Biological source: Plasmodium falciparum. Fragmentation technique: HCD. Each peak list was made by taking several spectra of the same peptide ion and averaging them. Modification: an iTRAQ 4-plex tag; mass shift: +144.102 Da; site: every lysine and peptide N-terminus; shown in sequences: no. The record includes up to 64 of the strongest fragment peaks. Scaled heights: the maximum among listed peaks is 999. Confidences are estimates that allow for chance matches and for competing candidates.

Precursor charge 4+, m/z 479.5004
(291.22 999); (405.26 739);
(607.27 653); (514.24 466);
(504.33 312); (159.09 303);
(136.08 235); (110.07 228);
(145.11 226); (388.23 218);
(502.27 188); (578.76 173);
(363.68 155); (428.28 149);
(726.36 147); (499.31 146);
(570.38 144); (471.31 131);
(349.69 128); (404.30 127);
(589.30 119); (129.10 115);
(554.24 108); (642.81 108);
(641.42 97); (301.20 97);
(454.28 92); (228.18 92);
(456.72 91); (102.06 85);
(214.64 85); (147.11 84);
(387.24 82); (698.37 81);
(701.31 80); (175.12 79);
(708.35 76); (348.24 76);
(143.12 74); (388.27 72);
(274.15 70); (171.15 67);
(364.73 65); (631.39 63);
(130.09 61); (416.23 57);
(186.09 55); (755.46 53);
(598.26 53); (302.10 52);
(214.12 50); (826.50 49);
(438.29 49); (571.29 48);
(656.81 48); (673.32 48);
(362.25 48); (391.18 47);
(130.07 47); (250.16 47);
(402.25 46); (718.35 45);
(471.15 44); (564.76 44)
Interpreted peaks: 291.22 is y(1) +K, 405.26 is y(2) +N, 504.33 is y(3) +V, 274.15 is b(1) +E, 387.24 is b(2) +I, 502.27 is b(3) +D, 589.30 is b(4) +S, 726.36 is b(5) +H, 363.68 is b(5)^2, 456.72 is b(6)^2 +W, 514.24 is b(7)^2 +D, 578.76 is b(8)^2 +E, 607.27 is b(9)^2 +G, 656.81 is b(10)^2 +V, 388.23 is y(2)-17, 698.37 is y(11)-18^2, 571.29 is b(4)-18, 708.35 is b(5)-18, 598.26 is b(9)-18^2, 214.12 is VN internal, 302.10 is DEG internal, 102.06 is imm(E), 110.07 is imm(H), 159.09 is imm(W), 145.11 is tag ion
Plausible peptides:
- EIDSHWDEGVVVNK (99%)
Mods: only the fixed ones; Molecular formula: C79[13C]6H131N21[15N]2O27; Monoisotopic mass: 1913.9727 Da; Backbone bonds with an ion: 13 of 13